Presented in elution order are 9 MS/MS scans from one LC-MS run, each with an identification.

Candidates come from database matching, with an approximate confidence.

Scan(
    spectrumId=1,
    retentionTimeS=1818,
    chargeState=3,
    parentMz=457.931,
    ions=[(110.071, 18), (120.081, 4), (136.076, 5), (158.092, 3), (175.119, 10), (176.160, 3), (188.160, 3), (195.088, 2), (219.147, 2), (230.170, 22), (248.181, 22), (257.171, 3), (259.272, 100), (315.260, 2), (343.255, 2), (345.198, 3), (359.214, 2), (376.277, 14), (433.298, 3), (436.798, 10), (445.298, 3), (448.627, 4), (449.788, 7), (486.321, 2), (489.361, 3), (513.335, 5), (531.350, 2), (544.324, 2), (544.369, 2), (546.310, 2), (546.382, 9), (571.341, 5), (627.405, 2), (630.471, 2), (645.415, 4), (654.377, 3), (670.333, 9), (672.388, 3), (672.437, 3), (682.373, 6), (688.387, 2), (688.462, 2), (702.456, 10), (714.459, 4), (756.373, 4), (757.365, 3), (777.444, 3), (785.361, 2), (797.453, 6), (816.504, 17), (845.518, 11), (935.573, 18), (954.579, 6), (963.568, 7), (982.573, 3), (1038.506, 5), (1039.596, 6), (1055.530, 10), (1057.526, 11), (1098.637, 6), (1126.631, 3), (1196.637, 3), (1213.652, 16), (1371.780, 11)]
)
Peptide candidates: {"(tmt)-K(tmt)DNFYAR": "90%"}
Modifications: a TMT 6/10/11-plex tag on the N-terminus and a TMT 6/10/11-plex tag on K1
Matched intensity: 26%
Identified fragments: 120.08 = immonium F; 136.08 = immonium Y; 158.09 = y1-NH3; 175.12 = y1; 230.17 = whole tag; 670.33 = y5; 702.46 = b2; 785.36 = y6; 816.50 = b3; 935.57 = a4; 963.57 = b4; 1098.64 = a5; 1126.63 = b5; 1371.78 = parent

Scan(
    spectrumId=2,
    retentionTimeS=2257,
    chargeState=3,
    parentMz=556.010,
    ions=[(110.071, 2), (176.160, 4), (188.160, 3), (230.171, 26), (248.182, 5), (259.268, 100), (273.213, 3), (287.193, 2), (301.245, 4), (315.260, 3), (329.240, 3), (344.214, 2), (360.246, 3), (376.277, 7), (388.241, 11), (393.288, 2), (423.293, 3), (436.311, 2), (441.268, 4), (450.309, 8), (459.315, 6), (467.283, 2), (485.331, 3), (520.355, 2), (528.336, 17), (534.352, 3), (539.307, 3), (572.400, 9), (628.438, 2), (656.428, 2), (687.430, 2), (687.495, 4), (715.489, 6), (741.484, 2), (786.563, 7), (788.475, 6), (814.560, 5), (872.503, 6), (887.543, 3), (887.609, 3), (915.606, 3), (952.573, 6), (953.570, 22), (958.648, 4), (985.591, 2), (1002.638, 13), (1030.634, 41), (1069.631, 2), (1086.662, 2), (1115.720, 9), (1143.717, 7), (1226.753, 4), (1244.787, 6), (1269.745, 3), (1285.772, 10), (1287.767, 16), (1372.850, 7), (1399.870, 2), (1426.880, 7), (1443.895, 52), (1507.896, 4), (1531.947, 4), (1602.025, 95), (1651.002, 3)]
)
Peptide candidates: {"(tmt)-QK(tmt)VTDLM(ox)K(tmt)": "90%"}
Modifications: a TMT 6/10/11-plex tag on the N-terminus, a TMT 6/10/11-plex tag on K2, oxidation on M7 and a TMT 6/10/11-plex tag on K8
Matched intensity: 26%
Identified fragments: 230.17 = whole tag; 376.28 = y1; 459.32 = y2-CH4SO; 572.40 = y3-CH4SO; 687.43 = y4-CH4SO; 687.50 = a2; 715.49 = b2; 786.56 = a3; 788.48 = y5-CH4SO; 814.56 = b3; 887.54 = y6-CH4SO; 887.61 = a4; 915.61 = b4; 1002.64 = a5; 1030.63 = b5; 1115.72 = a6; 1143.72 = b6; 1226.75 = b7-CH4SO

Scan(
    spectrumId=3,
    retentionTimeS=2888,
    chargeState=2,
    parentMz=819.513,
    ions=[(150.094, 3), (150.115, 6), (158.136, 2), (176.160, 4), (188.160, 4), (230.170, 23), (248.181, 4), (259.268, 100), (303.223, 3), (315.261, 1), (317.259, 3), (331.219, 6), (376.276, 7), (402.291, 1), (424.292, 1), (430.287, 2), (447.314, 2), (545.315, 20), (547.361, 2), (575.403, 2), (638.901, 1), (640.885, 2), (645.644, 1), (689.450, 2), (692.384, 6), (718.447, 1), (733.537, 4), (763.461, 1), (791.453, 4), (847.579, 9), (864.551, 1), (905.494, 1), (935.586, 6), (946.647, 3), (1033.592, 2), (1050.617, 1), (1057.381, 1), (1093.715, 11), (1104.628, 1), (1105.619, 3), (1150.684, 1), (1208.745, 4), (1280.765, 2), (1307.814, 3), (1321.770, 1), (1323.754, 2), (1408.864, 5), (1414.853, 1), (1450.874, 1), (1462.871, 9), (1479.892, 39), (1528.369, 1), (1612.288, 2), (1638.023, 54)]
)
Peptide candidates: {"(tmt)-TVDFVNK(tmt)K(tmt)": "99%"}
Modifications: a TMT 6/10/11-plex tag on the N-terminus, a TMT 6/10/11-plex tag on K7 and a TMT 6/10/11-plex tag on K8
Matched intensity: 43%
Identified fragments: 230.17 = whole tag; 303.22 = a1; 331.22 = b1; 376.28 = y1; 402.29 = a2; 430.29 = b2; 545.32 = b3; 547.36 = y5²⁺; 692.38 = b4; 718.45 = internal-FVNK(tmt); 733.54 = y2; 763.46 = a5; 791.45 = b5; 847.58 = y3; 905.49 = b6; 946.65 = y4; 1093.72 = y5; 1208.75 = y6; 1307.81 = y7; 1638.02 = parent

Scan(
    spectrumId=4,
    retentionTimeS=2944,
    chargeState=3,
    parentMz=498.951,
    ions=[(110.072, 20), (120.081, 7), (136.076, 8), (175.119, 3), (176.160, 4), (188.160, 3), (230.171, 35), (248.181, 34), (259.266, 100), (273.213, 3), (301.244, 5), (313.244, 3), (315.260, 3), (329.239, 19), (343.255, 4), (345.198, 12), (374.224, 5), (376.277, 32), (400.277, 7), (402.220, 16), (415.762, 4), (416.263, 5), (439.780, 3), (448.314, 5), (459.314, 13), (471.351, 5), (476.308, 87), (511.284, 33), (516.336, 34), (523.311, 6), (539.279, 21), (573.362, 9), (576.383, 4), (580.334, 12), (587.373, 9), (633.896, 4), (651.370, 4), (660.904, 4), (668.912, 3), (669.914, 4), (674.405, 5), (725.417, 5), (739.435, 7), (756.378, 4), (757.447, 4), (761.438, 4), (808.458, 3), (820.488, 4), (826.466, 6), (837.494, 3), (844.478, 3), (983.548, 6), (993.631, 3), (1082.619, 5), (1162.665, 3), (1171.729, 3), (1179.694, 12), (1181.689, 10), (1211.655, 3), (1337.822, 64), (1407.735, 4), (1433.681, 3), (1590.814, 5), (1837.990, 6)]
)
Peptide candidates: {"(tmt)-VFPPSSAGM(ox)K(tmt)": "99%"}
Modifications: a TMT 6/10/11-plex tag on the N-terminus, oxidation on M9 and a TMT 6/10/11-plex tag on K10
Matched intensity: 40%
Identified fragments: 120.08 = immonium F; 230.17 = whole tag; 301.24 = a1; 329.24 = b1; 376.28 = y1; 448.31 = a2; 459.31 = y2-CH4SO; 476.31 = b2; 516.34 = y3-CH4SO; 523.31 = y2; 573.36 = b3; 580.33 = y3; 587.37 = y4-CH4SO; 651.37 = y4; 674.41 = y5-CH4SO; 739.44 = b5-H2O; 757.45 = b5; 761.44 = y6-CH4SO; 826.47 = b6-H2O; 844.48 = b6

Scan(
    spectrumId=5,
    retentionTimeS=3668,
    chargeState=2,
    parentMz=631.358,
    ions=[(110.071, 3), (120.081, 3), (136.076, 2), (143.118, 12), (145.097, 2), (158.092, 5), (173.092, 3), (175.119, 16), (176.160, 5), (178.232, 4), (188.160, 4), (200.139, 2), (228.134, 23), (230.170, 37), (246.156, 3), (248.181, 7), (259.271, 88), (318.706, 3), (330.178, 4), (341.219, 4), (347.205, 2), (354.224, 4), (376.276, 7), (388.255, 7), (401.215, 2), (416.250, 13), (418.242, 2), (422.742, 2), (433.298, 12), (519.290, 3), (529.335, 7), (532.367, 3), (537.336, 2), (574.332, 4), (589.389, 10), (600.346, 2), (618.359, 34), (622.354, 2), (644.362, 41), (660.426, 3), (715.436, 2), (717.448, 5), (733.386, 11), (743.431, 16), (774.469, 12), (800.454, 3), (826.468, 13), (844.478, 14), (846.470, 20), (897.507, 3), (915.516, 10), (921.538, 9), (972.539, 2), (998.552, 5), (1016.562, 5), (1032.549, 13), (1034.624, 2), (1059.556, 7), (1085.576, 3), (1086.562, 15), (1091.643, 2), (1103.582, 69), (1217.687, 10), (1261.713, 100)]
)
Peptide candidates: {"(tmt)-WLDVTATAR": "99%"}
Modifications: a TMT 6/10/11-plex tag on the N-terminus
Matched intensity: 51%
Identified fragments: 158.09 = y1-NH3; 175.12 = y1; 230.17 = whole tag; 246.16 = y2; 330.18 = y3-NH3; 347.21 = y3; 388.26 = a1; 401.22 = y4-NH3; 416.25 = b1; 418.24 = y4; 519.29 = y5; 529.34 = b2; 600.35 = y6-H2O; 618.36 = y6; 622.35 = parent-H2O²⁺; 644.36 = b3; 715.44 = a4; 733.39 = y7; 743.43 = b4; 826.47 = b5-H2O; 844.48 = b5; 846.47 = y8; 897.51 = b6-H2O; 915.52 = b6; 998.55 = b7-H2O; 1016.56 = b7; 1261.71 = parent

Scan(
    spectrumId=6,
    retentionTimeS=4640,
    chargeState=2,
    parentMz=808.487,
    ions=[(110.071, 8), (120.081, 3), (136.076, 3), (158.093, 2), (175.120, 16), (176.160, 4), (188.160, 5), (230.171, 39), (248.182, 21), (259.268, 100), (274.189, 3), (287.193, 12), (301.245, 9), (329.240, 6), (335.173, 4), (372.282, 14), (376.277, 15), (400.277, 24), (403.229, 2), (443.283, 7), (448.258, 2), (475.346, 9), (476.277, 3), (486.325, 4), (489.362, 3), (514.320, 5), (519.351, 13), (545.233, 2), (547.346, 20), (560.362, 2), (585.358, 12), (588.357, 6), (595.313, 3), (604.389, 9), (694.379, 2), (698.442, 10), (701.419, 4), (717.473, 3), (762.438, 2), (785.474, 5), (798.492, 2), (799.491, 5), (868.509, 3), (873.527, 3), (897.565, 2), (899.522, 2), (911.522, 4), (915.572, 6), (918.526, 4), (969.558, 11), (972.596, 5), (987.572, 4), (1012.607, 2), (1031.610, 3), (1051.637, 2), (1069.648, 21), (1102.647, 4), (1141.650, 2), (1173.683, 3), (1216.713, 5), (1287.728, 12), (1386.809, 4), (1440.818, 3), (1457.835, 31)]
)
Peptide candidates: {"(tmt)-VNAAISTTLLLDR": "90%"}
Modifications: a TMT 6/10/11-plex tag on the N-terminus
Matched intensity: 29%
Identified fragments: 158.09 = y1-NH3; 175.12 = y1; 230.17 = whole tag; 301.25 = a1; 329.24 = b1; 403.23 = y3; 443.28 = b2; 486.33 = a3; 514.32 = b3; 585.36 = b4; 698.44 = b5; 785.47 = b6; 868.51 = b7-H2O; 918.53 = y8; 969.56 = b8-H2O; 987.57 = b8; 1031.61 = y9; 1102.65 = y10; 1173.68 = y11; 1287.73 = y12

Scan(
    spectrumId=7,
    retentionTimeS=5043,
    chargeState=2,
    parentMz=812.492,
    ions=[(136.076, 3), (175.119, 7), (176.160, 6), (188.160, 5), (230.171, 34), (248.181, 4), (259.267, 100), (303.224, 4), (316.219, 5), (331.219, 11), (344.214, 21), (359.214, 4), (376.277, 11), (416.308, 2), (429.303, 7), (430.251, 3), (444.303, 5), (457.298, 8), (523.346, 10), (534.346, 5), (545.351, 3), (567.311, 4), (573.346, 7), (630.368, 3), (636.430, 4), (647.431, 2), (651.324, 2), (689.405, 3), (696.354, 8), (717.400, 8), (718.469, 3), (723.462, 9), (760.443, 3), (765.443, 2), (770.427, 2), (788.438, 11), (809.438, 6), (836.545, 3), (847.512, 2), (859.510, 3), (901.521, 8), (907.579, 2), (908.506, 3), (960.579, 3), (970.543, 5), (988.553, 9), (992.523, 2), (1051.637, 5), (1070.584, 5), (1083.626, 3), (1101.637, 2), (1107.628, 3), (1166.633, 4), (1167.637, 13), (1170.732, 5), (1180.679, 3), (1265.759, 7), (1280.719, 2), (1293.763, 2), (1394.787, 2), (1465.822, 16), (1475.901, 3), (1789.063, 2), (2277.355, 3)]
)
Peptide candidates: {"(tmt)-TLEGSALSIFK(tmt)": "99%"}
Modifications: a TMT 6/10/11-plex tag on the N-terminus and a TMT 6/10/11-plex tag on K11
Matched intensity: 38%
Identified fragments: 230.17 = whole tag; 303.22 = a1; 331.22 = b1; 376.28 = y1; 416.31 = a2; 444.30 = b2; 523.35 = y2; 545.35 = a3; 573.35 = b3; 630.37 = b4; 636.43 = y3; 689.41 = a5; 717.40 = b5; 723.46 = y4; 760.44 = a6; 770.43 = b6-H2O; 788.44 = b6; 836.55 = y5; 901.52 = b7; 907.58 = y6; 970.54 = b8-H2O; 988.55 = b8; 1051.64 = y8; 1083.63 = b9-H2O; 1101.64 = b9; 1180.68 = y9; 1293.76 = y10

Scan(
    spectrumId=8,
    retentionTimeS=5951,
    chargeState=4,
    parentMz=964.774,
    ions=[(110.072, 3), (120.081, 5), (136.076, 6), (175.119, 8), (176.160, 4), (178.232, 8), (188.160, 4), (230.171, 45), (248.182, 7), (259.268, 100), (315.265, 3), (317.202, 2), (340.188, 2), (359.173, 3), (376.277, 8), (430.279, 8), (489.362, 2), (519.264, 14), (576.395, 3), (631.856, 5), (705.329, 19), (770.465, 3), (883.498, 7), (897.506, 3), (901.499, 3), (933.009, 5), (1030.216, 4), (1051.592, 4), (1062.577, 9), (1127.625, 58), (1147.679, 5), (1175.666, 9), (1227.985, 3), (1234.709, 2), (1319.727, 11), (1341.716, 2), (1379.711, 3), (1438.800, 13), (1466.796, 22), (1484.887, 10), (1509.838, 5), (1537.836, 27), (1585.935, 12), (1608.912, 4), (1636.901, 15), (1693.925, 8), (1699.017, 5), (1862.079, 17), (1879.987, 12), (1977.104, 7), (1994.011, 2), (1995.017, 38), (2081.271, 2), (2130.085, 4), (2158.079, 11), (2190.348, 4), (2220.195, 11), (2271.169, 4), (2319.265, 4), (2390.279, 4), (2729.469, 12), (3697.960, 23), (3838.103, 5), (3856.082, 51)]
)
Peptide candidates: {"(tmt)-SSDADK(tmt)LSGFAVGADDYITK(tmt)PFNPLELAAR": "99%"}
Modifications: a TMT 6/10/11-plex tag on the N-terminus, a TMT 6/10/11-plex tag on K6 and a TMT 6/10/11-plex tag on K20
Matched intensity: 69%
Identified fragments: 120.08 = immonium F; 136.08 = immonium Y; 175.12 = y1; 230.17 = whole tag; 317.20 = b1; 340.19 = internal-PLE; 359.17 = internal-PFN; 430.28 = y4; 519.26 = b3; 631.86 = b8²⁺; 705.33 = b5; 883.50 = y8; 1127.63 = y10; 1147.68 = a7; 1175.67 = b7; 1319.73 = b9; 1438.80 = a10; 1466.80 = b10; 1484.89 = y11; 1509.84 = a11; 1537.84 = b11; 1585.94 = y12; 1608.91 = a12; 1636.90 = b12; 1693.93 = b13; 1699.02 = y13; 1862.08 = y14; 1879.99 = b15; 1977.10 = y15; 1995.02 = b16; 2130.09 = a17; 2158.08 = b17; 2220.20 = y18; 2271.17 = b18; 2319.27 = y19; 2729.47 = b20; 3856.08 = parent

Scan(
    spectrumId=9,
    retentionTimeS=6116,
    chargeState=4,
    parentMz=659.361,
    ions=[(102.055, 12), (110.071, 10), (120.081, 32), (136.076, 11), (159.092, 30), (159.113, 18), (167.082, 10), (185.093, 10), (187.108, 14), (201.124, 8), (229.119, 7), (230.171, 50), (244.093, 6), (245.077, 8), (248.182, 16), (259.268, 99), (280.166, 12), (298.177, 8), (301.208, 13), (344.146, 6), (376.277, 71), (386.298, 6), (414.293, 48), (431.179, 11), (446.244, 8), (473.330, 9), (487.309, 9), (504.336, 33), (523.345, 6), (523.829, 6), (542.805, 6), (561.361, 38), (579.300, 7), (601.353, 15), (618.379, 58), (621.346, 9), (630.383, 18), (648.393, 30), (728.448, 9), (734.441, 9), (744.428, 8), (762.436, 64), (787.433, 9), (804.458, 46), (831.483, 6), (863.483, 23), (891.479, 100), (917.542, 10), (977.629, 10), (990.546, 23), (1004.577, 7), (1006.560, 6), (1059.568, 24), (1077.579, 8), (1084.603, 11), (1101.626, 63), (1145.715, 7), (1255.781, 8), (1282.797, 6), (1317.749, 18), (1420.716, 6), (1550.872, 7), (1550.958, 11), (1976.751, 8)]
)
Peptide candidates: {"(tmt)-AIFSNEVSVEDLPSLWNQK(tmt)": "99%"}
Modifications: a TMT 6/10/11-plex tag on the N-terminus and a TMT 6/10/11-plex tag on K19
Matched intensity: 78%
Identified fragments: 102.06 = immonium E; 120.08 = immonium F; 159.09 = immonium W; 159.11 = internal-VS-CO; 167.08 = internal-PS-H2O; 185.09 = internal-PS; 187.11 = internal-VS; 201.12 = internal-SL; 229.12 = internal-EV; 230.17 = whole tag; 244.09 = internal-NE; 245.08 = internal-ED; 280.17 = internal-LPS-H2O; 298.18 = internal-LPS; 301.21 = b1; 344.15 = internal-VED; 376.28 = y1; 386.30 = a2; 414.29 = b2; 431.18 = internal-SVED; 487.31 = y2-NH3; 504.34 = y2; 542.81 = y7-NH3²⁺; 561.36 = b3; 601.35 = y3-NH3; 618.38 = y3; 630.38 = b4-H2O; 648.39 = b4; 734.44 = a5; 744.43 = b5-H2O; 762.44 = b5; 787.43 = y4-NH3; 804.46 = y4; 863.48 = a6; 891.48 = b6; 917.54 = y5; 990.55 = b7; 1004.58 = y6; 1059.57 = b8-H2O; 1077.58 = b8; 1084.60 = y7-NH3; 1101.63 = y7; 1420.72 = b11

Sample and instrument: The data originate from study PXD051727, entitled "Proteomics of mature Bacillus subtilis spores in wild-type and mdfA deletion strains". This one is from Bacillus subtilis PY79. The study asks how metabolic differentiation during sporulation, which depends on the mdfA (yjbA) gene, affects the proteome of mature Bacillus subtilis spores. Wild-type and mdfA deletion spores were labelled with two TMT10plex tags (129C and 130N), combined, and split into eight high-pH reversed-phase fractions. Sample details: strain: PY79; material: mature spores; extract: high pH reversed-phase peptide fraction; fraction: 6. Digestion was done with trypsin. Instrument | Orbitrap Fusion.